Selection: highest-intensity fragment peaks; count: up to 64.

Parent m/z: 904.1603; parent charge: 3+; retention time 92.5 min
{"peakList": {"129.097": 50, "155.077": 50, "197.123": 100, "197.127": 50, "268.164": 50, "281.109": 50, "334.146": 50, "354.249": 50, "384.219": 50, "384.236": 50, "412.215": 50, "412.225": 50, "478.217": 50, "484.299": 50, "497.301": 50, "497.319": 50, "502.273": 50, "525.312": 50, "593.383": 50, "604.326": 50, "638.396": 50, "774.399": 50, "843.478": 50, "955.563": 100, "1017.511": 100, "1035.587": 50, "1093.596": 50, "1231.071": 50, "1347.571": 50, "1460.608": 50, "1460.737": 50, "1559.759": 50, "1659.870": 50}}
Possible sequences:
#1 LPGSGLIFGLPVVLDTNNEAVKEGDR (0.90)
PTMs: none
Formula: C120H196N32O39
Intensity explained: 31%
Bond coverage: 8 of 25
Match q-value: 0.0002
Protein: sulfate adenylyltransferase (CHLRE_02g107450v5, A8I3V3)
Observed mass: 2709.459 Da
Ion assignments: 774.40 = y(7); 1017.51 = y(9); 1559.76 = y(14); 1093.60 = y(20)++; 268.16 = b(3); 412.22 = b(5); 525.31 = b(6); 638.40 = b(7); 955.56 = b(10)

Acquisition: The sample under study is from Chlamydomonas reinhardtii. Phosphoproteomics of Chlamydomonas reinhardtii wild type and phototropin mutant cells to find kinases in the phototropin signaling pathway. Cells were dark acclimated and then exposed to blue light. For digestion, trypsin was used. Acquired on TripleTOF 5600.